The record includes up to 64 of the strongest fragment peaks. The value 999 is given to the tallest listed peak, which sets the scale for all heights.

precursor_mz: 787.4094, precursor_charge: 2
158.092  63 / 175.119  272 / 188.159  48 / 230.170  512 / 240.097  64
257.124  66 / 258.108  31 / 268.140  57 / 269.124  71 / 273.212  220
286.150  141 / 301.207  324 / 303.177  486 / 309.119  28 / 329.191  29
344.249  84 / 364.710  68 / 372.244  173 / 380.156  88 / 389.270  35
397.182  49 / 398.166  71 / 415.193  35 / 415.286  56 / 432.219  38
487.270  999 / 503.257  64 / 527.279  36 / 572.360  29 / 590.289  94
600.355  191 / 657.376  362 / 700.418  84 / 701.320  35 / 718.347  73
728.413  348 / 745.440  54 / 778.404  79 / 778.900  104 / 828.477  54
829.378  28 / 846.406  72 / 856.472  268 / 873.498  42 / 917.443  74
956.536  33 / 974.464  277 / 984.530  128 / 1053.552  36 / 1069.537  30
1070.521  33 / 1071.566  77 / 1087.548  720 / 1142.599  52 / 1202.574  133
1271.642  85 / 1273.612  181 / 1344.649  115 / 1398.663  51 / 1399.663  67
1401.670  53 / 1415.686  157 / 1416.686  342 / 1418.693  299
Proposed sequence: [TMT6plex]-AADLGAQQSAEQR
Est. probability: 0.99
Other contenders: none
Monoisotopic mass: 1572.8059 Da
Precursor mass error: -1.0 ppm
Intensity explained: 80%
Bonds covered: 12 of 12
Source protein: CAP, isoform AC (CAP, A0A6M3QH40)
Taxon: Drosophila melanogaster
Residues the ladder does not order: none
Fragment matches: 175.119 -> y(1) | 303.177 -> y(2) | 432.219 -> y(3) | 503.257 -> y(4) | 590.289 -> y(5) | 718.347 -> y(6) | 846.406 -> y(7) | 917.443 -> y(8) | 974.464 -> y(9) | 1087.548 -> y(10) | 1202.574 -> y(11) | 1273.612 -> y(12) | 301.207 -> b(1) | 372.244 -> b(2) | 487.270 -> b(3) | 600.355 -> b(4) | 657.376 -> b(5) | 728.413 -> b(6) | 856.472 -> b(7) | 984.530 -> b(8) | 1071.566 -> b(9) | 1142.599 -> b(10) | 1271.642 -> b(11) | 158.092 -> y(1)-NH3 | 286.150 -> y(2)-NH3 | 415.193 -> y(3)-NH3 | 701.320 -> y(6)-NH3 | 829.378 -> y(7)-NH3 | 1069.537 -> y(10)-H2O | 1070.521 -> y(10)-NH3 | 1053.552 -> b(9)-H2O | 273.212 -> a(1) | 344.249 -> a(2) | 572.360 -> a(4) | 700.418 -> a(6) | 828.477 -> a(7) | 956.536 -> a(8) | 778.404 -> precursor-H2O²⁺ | 778.900 -> precursor-NH3²⁺ | 240.097 -> int(EQ-H2O) | 257.124 -> int(QQ) | 258.108 -> int(EQ) | 230.170 -> intact tag

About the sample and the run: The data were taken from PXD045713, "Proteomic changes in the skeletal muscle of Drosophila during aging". The sample analysed here came from Drosophila melanogaster. The digest was prepared with trypsin. Peptides were fragmented with HCD and the spectra were recorded on Orbitrap Fusion.